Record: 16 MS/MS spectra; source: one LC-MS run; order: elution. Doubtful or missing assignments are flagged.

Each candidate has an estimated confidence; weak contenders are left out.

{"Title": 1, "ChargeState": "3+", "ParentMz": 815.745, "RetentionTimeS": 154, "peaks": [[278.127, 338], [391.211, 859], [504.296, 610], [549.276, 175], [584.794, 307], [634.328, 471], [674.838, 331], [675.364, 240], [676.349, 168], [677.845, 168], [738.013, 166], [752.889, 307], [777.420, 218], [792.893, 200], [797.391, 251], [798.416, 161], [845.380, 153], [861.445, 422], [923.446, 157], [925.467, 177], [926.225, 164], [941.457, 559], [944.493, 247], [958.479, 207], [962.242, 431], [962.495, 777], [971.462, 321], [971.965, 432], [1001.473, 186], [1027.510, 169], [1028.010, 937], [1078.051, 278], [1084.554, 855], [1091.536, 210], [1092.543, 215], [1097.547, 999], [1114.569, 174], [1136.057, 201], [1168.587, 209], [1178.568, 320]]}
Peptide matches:
* ASNPQ[Deamidated]ETVIGVAVSETDELLLCR [0.50]
* ASN[Deamidated]PQETVIGVAVSETDELLLCR [0.35]
The site of the modification is ambiguous.
Matched peaks for the first candidate:
* 278.127 = y2
* 391.211 = y3
* 504.296 = y4
* 674.838 = y12 2+
* 752.889 = y14 2+
* 861.445 = y7
* 923.446 = b9-H2O
* 941.457 = b9
* 944.493 = y8-H2O
* 962.495 = y8
* 1078.051 = y20-H2O 2+
* 1091.536 = y9
* 1092.543 = y9 iso1
* 1097.547 = b11
* 1168.587 = b12
* 1178.568 = y10

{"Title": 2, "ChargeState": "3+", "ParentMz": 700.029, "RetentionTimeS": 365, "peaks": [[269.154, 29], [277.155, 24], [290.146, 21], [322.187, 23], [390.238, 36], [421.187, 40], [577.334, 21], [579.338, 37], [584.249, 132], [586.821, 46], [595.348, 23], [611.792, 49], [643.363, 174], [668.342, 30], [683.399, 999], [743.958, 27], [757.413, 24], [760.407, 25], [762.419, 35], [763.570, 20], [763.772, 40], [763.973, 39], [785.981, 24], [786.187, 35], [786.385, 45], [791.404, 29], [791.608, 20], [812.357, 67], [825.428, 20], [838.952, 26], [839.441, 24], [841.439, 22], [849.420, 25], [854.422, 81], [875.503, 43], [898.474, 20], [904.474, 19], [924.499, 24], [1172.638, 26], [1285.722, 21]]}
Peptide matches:
* YLIPFQLPEALLDYMDR selected as M+1 [0.99]
Matched peaks:
* 277.155 = b2
* 290.146 = y2
* 390.238 = b3
* 421.187 = y3
* 584.249 = y4
* 611.792 = y10 2+
* 668.342 = y11 2+
* 762.419 = b6
* 812.357 = y6
* 854.422 = y14 2+
* 875.503 = b7
* 1172.638 = b10
* 1285.722 = b11

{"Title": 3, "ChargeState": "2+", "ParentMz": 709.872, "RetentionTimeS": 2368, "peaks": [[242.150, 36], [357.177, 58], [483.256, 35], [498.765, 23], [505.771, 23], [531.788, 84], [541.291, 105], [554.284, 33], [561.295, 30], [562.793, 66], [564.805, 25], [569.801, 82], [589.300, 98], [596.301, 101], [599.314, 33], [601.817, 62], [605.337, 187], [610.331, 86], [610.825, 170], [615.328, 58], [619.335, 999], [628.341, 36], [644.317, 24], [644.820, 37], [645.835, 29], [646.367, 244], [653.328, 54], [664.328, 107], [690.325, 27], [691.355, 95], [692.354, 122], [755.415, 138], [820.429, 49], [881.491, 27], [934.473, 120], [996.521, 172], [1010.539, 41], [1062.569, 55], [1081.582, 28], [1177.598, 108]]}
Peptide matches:
* IQDKNRPSAAGVY [0.99]
Matched peaks:
* 242.150 = b2
* 357.177 = b3
* 483.256 = int. PSAAGV
* 505.771 = b9 2+
* 531.788 = y10 2+
* 541.291 = b10 2+
* 569.801 = b11 2+
* 589.300 = y11 2+
* 599.314 = b5
* 610.331 = b12-H2O 2+
* 610.825 = b12-NH3 2+
* 619.335 = b12 2+
* 644.820 = y12-NH3 2+
* 653.328 = y12 2+
* 664.328 = y7
* 755.415 = b6
* 820.429 = y8
* 934.473 = y9
* 1010.539 = b9
* 1062.569 = y10
* 1081.582 = b10
* 1177.598 = y11

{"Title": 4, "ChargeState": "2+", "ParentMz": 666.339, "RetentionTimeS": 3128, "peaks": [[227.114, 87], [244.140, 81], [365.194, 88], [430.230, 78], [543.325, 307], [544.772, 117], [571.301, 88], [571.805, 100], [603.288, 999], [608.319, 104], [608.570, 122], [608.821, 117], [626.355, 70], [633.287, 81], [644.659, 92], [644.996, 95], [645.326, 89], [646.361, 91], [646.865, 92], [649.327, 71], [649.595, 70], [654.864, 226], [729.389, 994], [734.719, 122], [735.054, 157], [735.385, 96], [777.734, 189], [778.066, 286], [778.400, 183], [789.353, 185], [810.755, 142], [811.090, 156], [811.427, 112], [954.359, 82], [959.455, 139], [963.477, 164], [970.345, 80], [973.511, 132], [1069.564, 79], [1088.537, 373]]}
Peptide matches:
* SRPFDGEGLPTR [0.75]
Matched peaks:
* 227.114 = b2-NH3
* 244.140 = b2
* 543.325 = y5
* 544.772 = y10 2+
* 603.288 = b5
* 729.389 = y7
* 789.353 = b7
* 959.455 = b9
* 1088.537 = y10

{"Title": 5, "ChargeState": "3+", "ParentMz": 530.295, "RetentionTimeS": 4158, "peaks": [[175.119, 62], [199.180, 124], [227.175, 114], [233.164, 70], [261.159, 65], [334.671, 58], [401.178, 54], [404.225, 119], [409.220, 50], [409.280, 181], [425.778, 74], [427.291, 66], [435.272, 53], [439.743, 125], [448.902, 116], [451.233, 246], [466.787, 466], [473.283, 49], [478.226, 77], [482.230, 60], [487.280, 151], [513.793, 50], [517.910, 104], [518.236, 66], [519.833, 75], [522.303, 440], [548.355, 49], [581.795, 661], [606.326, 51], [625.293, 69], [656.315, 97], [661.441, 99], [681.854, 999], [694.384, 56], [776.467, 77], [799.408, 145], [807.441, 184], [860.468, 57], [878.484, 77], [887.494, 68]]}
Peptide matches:
* ILSLPGGKQ[Deamidated]EGVFSR [0.30]
Matched peaks:
* 175.119 = y1
* 199.180 = a2
* 227.175 = b2
* 409.220 = y3
* 409.280 = b4-H2O
* 427.291 = b4
* 581.795 = y11 2+
* 681.854 = y13 2+

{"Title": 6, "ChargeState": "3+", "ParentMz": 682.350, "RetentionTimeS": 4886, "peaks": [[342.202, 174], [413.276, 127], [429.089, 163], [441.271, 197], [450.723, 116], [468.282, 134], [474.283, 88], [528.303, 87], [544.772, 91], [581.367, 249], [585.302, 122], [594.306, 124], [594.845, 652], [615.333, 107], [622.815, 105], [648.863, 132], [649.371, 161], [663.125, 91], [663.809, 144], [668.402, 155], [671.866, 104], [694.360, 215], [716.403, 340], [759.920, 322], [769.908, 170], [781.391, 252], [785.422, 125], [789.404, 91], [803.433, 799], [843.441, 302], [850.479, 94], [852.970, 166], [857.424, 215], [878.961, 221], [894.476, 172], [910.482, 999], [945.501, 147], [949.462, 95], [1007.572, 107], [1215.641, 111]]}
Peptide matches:
* TGEAFERPVTVGVM[Oxidation]YMLK selected as M+1 [0.45]
* TGEAFERPVTVGVMYM[Oxidation]LK selected as M+1 [0.35]
The site of the modification is ambiguous.
Matched peaks for the first candidate:
* 544.772 = b10 2+
* 585.302 = b11-H2O 2+
* 594.306 = b11 2+
* 622.815 = b12 2+
* 769.908 = y13 2+
* 843.441 = y14 2+
* 857.424 = y7
* 878.961 = y15 2+
* 949.462 = b17 2+

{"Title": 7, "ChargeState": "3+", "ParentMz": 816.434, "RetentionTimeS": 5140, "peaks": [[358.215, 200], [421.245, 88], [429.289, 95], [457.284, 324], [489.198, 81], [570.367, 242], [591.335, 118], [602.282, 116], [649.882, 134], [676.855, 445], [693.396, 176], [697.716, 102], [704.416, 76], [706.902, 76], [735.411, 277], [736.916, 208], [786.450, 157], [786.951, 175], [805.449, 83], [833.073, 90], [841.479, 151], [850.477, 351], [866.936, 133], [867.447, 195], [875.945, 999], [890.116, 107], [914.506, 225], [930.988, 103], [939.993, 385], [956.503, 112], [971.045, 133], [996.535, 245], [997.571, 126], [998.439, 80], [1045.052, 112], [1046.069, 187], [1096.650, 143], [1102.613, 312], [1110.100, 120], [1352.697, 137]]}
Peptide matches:
* EVN[Deamidated]YLQGAVSSPTRPFVAVLGGGK [0.90]
Matched peaks:
* 489.198 = b4-H2O
* 602.282 = b5-H2O
* 649.882 = y13 2+
* 693.396 = y14 2+
* 736.916 = y15 2+
* 786.450 = y16 2+
* 786.951 = y16 2+ iso1
* 841.479 = y18-H2O 2+
* 850.477 = y18 2+
* 914.506 = y19 2+
* 971.045 = y20 2+
* 1110.100 = y22 2+

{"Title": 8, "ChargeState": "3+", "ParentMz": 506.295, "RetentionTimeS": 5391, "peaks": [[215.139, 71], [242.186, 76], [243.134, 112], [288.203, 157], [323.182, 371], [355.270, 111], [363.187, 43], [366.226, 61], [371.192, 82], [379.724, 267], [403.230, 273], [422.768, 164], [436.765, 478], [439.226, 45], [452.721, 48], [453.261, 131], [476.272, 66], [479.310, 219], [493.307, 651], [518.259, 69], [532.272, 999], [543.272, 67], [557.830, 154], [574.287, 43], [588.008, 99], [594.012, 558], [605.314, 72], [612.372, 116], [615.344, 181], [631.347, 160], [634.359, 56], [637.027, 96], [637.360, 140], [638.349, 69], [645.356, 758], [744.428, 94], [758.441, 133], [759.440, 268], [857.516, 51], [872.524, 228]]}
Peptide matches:
* LKAGEIFLLEN[Deamidated]LR [0.99]
Matched peaks:
* 215.139 = int. EI-CO
* 242.186 = b2
* 243.134 = int. EI
* 288.203 = y2
* 323.182 = y5 2+
* 371.192 = int. AGEI
* 379.724 = y6 2+
* 403.230 = y3
* 436.765 = b8 2+
* 453.261 = y7 2+
* 493.307 = b9 2+
* 532.272 = y4
* 557.830 = b10 2+
* 612.372 = b6
* 615.344 = b11 2+
* 638.349 = y11 2+
* 645.356 = y5
* 758.441 = y6
* 759.440 = b7
* 872.524 = b8

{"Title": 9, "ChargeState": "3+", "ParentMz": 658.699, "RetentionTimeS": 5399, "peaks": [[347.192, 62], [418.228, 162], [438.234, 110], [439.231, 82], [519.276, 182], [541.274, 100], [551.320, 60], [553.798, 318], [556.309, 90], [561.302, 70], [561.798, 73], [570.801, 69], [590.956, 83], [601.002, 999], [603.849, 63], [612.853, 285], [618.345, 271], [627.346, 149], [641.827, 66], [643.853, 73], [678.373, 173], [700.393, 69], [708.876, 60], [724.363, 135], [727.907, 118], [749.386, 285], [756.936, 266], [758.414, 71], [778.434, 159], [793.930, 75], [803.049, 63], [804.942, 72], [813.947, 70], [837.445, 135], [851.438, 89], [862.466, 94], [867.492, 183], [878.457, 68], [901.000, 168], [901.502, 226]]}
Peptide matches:
* ATPQIKDIPFLMVTAEAK selected as M+1 [0.99]
Matched peaks:
* 347.192 = y3
* 418.228 = y4
* 519.276 = y5
* 553.798 = y10 2+
* 556.309 = b10 2+
* 601.002 = y16 3+
* 603.849 = b11-H2O 2+
* 612.853 = b11 2+
* 618.345 = y6
* 678.373 = b12 2+
* 727.907 = b13 2+
* 749.386 = y7
* 778.434 = b14 2+
* 804.942 = b15-H2O 2+
* 813.947 = b15 2+
* 862.466 = y8
* 867.492 = b8
* 901.000 = y16 2+
* 901.502 = y16 2+ iso1

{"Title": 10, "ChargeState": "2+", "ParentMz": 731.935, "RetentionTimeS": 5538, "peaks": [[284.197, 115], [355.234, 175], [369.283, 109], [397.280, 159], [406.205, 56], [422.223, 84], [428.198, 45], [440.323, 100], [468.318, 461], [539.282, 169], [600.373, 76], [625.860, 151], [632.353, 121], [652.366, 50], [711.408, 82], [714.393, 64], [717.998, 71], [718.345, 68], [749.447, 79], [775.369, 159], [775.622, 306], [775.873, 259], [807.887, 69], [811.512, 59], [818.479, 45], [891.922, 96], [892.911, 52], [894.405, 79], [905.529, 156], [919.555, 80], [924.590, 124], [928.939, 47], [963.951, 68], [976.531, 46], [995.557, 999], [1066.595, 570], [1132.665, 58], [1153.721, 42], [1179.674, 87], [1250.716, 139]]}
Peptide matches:
* AVIIAPNPSIPKN[Deamidated]K [0.55]
Matched peaks:
* 284.197 = b3
* 397.280 = b4
* 440.323 = a5
* 468.318 = b5
* 600.373 = y5
* 995.557 = y9
* 1066.595 = y10
* 1179.674 = y11

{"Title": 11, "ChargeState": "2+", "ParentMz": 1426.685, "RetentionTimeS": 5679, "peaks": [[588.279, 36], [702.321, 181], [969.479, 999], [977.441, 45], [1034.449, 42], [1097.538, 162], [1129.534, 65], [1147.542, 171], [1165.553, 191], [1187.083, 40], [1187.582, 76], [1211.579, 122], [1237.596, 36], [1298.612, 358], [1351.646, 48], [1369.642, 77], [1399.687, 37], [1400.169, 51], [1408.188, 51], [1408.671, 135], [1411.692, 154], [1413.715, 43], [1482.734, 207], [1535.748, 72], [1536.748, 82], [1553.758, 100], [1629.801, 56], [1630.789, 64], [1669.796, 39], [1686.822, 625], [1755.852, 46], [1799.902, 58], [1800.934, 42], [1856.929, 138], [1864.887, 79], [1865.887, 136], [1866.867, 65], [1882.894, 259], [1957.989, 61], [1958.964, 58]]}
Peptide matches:
* TFETWQTTGIGFALSNQPGINYYSR selected as M+1 [0.99]
Matched peaks:
* 588.279 = y4
* 702.321 = y5
* 969.479 = y8
* 977.441 = b8-H2O
* 1034.449 = b9-H2O
* 1097.538 = y9
* 1147.542 = b10-H2O
* 1165.553 = b10
* 1187.083 = y21 2+
* 1187.582 = y21 2+ iso1
* 1211.579 = y10
* 1298.612 = y11
* 1369.642 = b12
* 1411.692 = y12
* 1482.734 = y13
* 1535.748 = b14-H2O
* 1536.748 = b14-NH3
* 1553.758 = b14
* 1629.801 = y14
* 1669.796 = y15-NH3
* 1686.822 = y15
* 1799.902 = y16
* 1856.929 = y17
* 1864.887 = b17-H2O
* 1865.887 = b17-H2O iso1
* 1882.894 = b17
* 1957.989 = y18

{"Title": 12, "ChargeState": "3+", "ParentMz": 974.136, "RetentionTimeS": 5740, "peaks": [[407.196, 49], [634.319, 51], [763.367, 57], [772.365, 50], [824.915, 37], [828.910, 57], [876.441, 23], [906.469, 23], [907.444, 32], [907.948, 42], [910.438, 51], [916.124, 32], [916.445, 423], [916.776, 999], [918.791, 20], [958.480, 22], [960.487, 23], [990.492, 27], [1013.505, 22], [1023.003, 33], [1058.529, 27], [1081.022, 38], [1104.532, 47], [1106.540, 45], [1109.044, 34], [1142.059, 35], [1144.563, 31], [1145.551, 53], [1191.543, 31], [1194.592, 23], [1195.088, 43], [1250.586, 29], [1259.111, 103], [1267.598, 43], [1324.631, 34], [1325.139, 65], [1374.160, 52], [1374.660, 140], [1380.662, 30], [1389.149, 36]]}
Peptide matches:
* TAPDFTATAVMGDN[Deamidated]SFNDKFTLSEVLK [0.40]
* TAPDFTATAVMGDNSFN[Deamidated]DKFTLSEVLK [0.35]
The site of the modification is ambiguous.
Matched peaks for the first candidate:
* 907.948 = y16 2+
* 916.776 = y25 3+
* 1023.003 = y18 2+
* 1058.529 = y19 2+
* 1109.044 = y20 2+
* 1144.563 = y21 2+
* 1195.088 = y22 2+
* 1374.660 = y25 2+

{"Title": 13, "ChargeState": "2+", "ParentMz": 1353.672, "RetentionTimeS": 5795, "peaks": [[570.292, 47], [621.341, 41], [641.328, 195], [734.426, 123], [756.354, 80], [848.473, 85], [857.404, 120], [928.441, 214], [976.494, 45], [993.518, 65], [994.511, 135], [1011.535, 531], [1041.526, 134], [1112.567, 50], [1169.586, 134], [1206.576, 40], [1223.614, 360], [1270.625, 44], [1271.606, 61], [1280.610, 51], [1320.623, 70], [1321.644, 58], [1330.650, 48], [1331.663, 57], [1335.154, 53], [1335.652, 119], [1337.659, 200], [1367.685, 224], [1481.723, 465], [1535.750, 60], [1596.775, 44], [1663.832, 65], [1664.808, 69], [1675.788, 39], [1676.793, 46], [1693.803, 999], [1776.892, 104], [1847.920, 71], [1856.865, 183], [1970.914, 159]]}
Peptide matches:
* TKIMFLNYPN[Deamidated]NPTGALATDAFFEK selected as M+2 [0.90]
Matched peaks:
* 570.292 = y4
* 621.341 = b5
* 641.328 = y5
* 734.426 = b6
* 756.354 = y6
* 848.473 = b7
* 857.404 = y7
* 928.441 = y8
* 993.518 = b8-H2O
* 994.511 = b8-NH3
* 1011.535 = b8
* 1041.526 = y9
* 1112.567 = y10
* 1169.586 = y11
* 1206.576 = b10-NH3
* 1223.614 = b10
* 1270.625 = y12
* 1320.623 = b11-NH3
* 1337.659 = b11
* 1367.685 = y13
* 1481.723 = y14
* 1535.750 = b13
* 1596.775 = y15
* 1663.832 = b15
* 1675.788 = y16-H2O
* 1676.793 = y16-NH3
* 1693.803 = y16
* 1776.892 = b16
* 1847.920 = b17
* 1856.865 = y17
* 1970.914 = y18

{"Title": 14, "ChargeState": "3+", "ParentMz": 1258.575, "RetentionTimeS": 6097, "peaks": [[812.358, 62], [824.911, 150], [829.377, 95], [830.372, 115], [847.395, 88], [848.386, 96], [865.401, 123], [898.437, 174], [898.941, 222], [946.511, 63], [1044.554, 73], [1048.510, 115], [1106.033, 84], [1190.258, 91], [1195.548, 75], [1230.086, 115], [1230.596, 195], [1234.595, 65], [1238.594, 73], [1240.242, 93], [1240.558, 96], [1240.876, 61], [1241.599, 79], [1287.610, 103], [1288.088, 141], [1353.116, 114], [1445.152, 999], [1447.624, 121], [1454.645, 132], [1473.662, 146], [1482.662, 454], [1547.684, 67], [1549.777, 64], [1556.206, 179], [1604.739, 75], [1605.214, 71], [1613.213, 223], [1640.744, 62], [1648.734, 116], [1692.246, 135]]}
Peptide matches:
* STSLSANFGWM[Oxidation]DTFDNSVFGGGYGGGVTATHWITSK selected as M+2 [0.50]
* STSLSANFGW[Oxidation]MDTFDNSVFGGGYGGGVTATHWITSK selected as M+2 [0.40]
The site of the modification is ambiguous.
Matched peaks for the first candidate:
* 824.911 = y17 2+
* 847.395 = b9-H2O
* 848.386 = b9-NH3
* 865.401 = b9
* 898.437 = y18 2+
* 898.941 = y18 2+ iso1
* 1044.554 = y9
* 1048.510 = y21 2+
* 1106.033 = y22 2+
* 1230.086 = y24 2+
* 1230.596 = y24 2+ iso1
* 1287.610 = y25 2+
* 1445.152 = y27-H2O 2+
* 1473.662 = y28-H2O 2+
* 1482.662 = y28 2+
* 1547.684 = y29-NH3 2+
* 1556.206 = y29 2+
* 1604.739 = y30-NH3 2+
* 1613.213 = y30 2+
* 1648.734 = y31 2+
* 1692.246 = y32 2+

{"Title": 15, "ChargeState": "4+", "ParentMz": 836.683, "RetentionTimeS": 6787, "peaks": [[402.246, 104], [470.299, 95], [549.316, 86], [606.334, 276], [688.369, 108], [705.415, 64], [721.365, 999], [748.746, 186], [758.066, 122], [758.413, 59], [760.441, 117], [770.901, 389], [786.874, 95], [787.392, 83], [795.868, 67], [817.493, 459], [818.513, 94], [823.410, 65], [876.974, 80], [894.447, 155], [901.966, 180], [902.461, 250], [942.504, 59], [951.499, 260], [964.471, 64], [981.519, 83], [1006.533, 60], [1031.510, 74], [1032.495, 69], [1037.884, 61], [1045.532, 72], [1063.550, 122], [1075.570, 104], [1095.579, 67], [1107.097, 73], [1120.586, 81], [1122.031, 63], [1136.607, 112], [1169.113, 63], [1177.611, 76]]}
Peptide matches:
* TLAAILENFQTEDGSVLVPEALHPYMGGLTR selected as M+1 [0.60]
Matched peaks:
* 470.299 = b5
* 721.365 = y13 2+
* 770.901 = y14 2+
* 876.974 = y16 2+
* 894.447 = y8
* 1006.533 = y19 2+
* 1031.510 = y9

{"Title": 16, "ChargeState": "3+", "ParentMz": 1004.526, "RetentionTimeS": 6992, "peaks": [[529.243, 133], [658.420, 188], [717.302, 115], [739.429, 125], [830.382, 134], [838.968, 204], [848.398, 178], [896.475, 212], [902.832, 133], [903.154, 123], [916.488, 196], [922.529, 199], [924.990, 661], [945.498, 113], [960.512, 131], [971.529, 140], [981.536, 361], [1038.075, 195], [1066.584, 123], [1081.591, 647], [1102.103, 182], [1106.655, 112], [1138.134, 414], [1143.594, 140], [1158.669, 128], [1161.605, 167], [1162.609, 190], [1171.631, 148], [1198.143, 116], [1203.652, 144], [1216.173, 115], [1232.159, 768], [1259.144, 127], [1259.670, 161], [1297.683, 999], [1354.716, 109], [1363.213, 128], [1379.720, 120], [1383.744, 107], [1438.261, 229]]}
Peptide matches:
* TGSGIMGMISLLGDAENQKAIYTGLELVK selected as M+2 [0.90]
Matched peaks:
* 529.243 = b6-H2O
* 658.420 = y6
* 717.302 = b8-H2O
* 830.382 = b9-H2O
* 838.968 = y15 2+
* 848.398 = b9
* 896.475 = y16 2+
* 916.488 = y17-NH3 2+
* 922.529 = y8
* 924.990 = y17 2+
* 981.536 = y18 2+
* 1038.075 = y19 2+
* 1081.591 = y20 2+
* 1106.655 = y10
* 1138.134 = y21 2+
* 1143.594 = b12-H2O
* 1161.605 = b12
* 1162.609 = b12 iso1
* 1203.652 = y22 2+
* 1232.159 = y23 2+
* 1297.683 = y24 2+

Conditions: The study develops a proteomic stable isotope probing method that identifies and quantifies 15N incorporation into thousands of proteins from microbial community samples. It was validated with acid mine drainage biofilm standards of known 15N enrichment and then used to follow 15N flow from established into regrowing biofilms over time. These runs are repeat injections of one dynamic SIP sample at the first time point. Sample details: organism: acid mine drainage microbial community; material: biofilm; time: time point 0; setting: laboratory bioreactor, 40 °C, aerobic. The digest was prepared with trypsin. Spectra from LTQ Orbitrap Velos, fragmentation method CID.